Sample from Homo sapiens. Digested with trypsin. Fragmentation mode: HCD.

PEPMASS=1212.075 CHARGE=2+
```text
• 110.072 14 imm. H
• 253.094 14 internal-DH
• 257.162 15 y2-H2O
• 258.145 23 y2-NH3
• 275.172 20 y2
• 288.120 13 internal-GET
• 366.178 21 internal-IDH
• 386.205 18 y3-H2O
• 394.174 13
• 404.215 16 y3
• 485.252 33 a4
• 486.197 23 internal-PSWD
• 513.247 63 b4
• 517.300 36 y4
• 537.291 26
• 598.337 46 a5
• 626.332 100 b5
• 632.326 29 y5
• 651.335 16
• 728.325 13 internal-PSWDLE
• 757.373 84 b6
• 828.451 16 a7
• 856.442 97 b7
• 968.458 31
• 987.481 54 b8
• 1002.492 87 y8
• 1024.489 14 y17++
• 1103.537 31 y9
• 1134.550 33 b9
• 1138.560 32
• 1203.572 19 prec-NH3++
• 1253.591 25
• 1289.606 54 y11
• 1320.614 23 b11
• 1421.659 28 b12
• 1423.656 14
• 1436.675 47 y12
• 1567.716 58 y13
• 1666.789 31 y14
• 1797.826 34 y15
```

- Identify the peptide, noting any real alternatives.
  FIDHLMVMFGETPSWDLEQK (0.99)

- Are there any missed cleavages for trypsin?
  No missed cleavages.